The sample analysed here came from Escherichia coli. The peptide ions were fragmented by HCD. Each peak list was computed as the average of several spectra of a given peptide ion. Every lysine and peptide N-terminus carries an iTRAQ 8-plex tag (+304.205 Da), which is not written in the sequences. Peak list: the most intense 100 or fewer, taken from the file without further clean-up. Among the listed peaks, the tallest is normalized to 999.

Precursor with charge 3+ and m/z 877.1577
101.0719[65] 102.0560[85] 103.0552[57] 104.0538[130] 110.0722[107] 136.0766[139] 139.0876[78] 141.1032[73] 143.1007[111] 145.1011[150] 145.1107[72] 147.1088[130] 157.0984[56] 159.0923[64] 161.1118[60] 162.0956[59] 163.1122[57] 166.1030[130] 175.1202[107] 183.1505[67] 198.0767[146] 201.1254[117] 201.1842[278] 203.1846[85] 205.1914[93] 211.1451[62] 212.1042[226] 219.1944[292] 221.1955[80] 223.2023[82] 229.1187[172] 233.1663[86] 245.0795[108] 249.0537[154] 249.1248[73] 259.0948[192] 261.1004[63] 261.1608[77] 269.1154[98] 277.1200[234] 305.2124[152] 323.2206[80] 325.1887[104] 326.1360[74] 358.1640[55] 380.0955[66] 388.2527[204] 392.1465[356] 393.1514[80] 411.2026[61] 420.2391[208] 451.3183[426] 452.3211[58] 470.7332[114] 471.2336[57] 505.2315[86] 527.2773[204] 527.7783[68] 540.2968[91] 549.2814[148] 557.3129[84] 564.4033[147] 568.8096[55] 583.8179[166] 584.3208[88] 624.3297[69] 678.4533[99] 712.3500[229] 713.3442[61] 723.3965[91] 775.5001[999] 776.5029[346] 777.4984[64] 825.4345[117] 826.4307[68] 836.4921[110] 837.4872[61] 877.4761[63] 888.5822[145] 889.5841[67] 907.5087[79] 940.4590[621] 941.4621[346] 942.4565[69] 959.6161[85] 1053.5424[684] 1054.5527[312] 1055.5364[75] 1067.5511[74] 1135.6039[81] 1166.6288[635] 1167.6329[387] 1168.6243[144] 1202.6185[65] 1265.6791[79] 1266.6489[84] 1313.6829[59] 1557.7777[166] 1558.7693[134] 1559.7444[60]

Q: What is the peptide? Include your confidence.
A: DEYLDLLFEDLALPNLK, probability 99%

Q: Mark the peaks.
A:
imm(E)	102.0560
imm(Y)	136.0766
int LP-CO	183.1505
int LD-CO	201.1254
int LP	211.1451
int PN	212.1042
int LD	229.1187
int LF-CO	233.1663
int ED	245.0795
int FE-CO	249.1248
int LF	261.1608
int FE	277.1200
whole tag	305.2124
int LPN	325.1887
int EDL	358.1640
y4^2	388.2527
int FED	392.1465
int FED+i	393.1514
b1	420.2391
y1	451.3183
y1+i	452.3211
int LFED	505.2315
b2	549.2814
y2	564.4033
y3	678.4533
b3	712.3500
b3+i	713.3442
y4	775.5001
y4+i	776.5029
y4+2i	777.4984
b4	825.4345
b4+i	826.4307
y12-H2O^2	836.4921
y5	888.5822
y5+i	889.5841
b5	940.4590
b5+i	941.4621
b5+2i	942.4565
y6	959.6161
b6	1053.5424
b6+i	1054.5527
b7	1166.6288
b7+i	1167.6329
b7+2i	1168.6243
b8	1313.6829
b10	1557.7777
b10+i	1558.7693

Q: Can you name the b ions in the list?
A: b1, b2, b3, b4, b5, b6, b7, b8 and b10.

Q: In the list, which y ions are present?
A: y1, y2, y3, y4, y5 and y6.